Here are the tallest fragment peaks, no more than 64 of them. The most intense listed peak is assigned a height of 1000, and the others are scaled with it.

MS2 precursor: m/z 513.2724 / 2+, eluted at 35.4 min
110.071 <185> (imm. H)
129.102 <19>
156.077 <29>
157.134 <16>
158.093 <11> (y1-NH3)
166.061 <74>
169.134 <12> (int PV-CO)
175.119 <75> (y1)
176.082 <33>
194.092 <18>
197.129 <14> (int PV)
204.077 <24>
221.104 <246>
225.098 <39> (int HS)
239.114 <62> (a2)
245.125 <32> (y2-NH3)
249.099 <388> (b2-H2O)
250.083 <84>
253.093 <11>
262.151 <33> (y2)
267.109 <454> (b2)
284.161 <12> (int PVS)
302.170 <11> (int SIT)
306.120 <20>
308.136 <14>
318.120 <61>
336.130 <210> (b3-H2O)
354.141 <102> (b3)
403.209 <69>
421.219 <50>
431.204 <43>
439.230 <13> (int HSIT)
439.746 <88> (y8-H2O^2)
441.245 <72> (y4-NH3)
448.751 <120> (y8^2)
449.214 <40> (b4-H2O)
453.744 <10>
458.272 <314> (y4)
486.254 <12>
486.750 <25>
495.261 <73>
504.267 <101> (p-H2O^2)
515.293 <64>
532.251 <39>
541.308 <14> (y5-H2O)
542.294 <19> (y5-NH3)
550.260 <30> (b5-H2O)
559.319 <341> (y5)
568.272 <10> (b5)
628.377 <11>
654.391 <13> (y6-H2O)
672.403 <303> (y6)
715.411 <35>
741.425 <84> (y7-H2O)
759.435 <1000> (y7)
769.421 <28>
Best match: EHSITPVSR
Est. probability: 0.99
Molecular formula: C43H72N14O15; Error: +0.1 ppm; Intensity explained: 79%; Cleavages seen: 7 of 8; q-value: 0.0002; Source protein: Trigger factor (tig, A0A857DJN7); Organism: Dehalobacter restrictus; Observed mass: 1024.530 Da; Residues whose order the peaks leave open: P6-V7

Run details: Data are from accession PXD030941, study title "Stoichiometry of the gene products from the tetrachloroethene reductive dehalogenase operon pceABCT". Organism: Dehalobacter restrictus. Digest: trypsin. Recorded with HCD fragmentation (instrument: Orbitrap Exploris 480).